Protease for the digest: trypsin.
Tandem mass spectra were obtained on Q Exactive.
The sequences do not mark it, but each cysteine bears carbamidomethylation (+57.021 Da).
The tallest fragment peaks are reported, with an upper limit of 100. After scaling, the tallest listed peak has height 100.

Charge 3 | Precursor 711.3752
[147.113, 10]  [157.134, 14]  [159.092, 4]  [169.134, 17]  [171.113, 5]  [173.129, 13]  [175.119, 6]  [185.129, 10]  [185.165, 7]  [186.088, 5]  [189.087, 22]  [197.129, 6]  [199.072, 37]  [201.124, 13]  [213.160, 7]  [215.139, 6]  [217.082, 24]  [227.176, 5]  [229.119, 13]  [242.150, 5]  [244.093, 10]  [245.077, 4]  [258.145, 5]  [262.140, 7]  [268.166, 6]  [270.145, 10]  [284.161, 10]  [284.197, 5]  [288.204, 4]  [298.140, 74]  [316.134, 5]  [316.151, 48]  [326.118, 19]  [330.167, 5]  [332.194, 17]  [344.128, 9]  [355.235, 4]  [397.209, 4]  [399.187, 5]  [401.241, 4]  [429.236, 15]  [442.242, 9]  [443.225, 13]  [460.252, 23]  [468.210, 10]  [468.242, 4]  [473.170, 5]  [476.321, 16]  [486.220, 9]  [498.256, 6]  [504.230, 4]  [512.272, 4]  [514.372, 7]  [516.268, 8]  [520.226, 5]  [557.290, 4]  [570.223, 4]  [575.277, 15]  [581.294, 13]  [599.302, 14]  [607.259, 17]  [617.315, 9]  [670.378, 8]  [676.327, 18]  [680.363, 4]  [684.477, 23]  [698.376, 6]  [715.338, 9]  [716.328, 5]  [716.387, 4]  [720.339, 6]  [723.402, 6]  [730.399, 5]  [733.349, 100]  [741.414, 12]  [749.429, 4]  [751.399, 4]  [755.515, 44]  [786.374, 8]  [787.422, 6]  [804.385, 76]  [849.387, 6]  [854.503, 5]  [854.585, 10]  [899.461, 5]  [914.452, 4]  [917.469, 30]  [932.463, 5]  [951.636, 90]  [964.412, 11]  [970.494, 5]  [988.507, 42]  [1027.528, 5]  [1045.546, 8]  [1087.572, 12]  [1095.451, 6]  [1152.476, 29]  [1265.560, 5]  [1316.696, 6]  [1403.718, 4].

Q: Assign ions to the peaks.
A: y1 (147.113); y3 (332.194); y4 (460.252); y5 (575.277); y6 (676.327); y7 (733.349); y8 (804.385); y9 (917.469); y10 (988.507); y11 (1087.572); b2 (217.082); b3 (316.151); b4 (429.236); b5 (516.268); b6 (617.315); b7 (730.399); b9 (932.463); b10 (1045.546); y2-NH3 (258.145); y4-H2O (442.242); y4-NH3 (443.225); y7-H2O (715.338); y7-NH3 (716.328); y8-H2O (786.374); y9-H2O (899.461); y10-H2O (970.494); b2-H2O (199.072); b3-H2O (298.140); b5-H2O (498.256); b6-H2O (599.302); b9-H2O (914.452); b10-H2O (1027.528); a2 (189.087); a4 (401.241); int. AL-CO (157.134); int. VA (171.113); int. TV-CO (173.129); int. AL (185.129); int. VL-CO (185.165); int. QG (186.088); int. TL-H2O (197.129); int. TV (201.124); int. VL (213.160); int. TL (215.139); int. DL (229.119); int. LAG (242.150); int. DQ (244.093); int. LVA (284.197); int. VALA (355.235)

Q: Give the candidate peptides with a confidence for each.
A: DTVLSTLSDLVALAGTDQGQK 99%

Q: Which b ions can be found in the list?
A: b2, b3, b4, b5, b6, b7, b9 and b10.

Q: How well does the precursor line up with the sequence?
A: m/z (calc) = 711.3742; error = +1.4 ppm.